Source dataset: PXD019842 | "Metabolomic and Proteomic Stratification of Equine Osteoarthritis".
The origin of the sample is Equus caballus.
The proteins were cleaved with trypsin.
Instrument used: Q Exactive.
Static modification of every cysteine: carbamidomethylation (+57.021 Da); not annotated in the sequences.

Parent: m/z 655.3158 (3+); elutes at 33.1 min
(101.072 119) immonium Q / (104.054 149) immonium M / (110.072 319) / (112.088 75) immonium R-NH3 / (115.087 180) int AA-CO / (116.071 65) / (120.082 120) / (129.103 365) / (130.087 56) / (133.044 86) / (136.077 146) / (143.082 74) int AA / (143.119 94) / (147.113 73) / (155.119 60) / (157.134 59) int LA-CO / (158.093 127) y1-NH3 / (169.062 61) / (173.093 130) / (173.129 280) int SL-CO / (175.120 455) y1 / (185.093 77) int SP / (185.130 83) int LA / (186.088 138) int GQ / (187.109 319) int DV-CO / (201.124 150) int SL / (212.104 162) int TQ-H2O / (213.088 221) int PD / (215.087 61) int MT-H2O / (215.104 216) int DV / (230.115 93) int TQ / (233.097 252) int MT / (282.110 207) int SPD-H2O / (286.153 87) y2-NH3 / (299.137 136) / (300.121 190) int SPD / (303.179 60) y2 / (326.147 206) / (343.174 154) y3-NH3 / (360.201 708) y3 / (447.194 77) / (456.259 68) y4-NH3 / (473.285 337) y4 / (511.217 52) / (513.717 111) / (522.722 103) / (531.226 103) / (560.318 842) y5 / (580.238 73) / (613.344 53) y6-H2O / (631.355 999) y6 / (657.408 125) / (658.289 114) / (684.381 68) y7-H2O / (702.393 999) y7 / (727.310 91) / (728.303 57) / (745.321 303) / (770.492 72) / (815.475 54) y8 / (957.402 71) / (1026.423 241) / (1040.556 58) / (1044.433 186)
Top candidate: GDVMMTQSPDSLAASLGQR
Probability: 90%
Monoisotopic mass: 1962.9139 Da
Precursor error: +5.9 ppm
Share of listed intensity explained: 68%
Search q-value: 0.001
Neutral mass: 1962.926 Da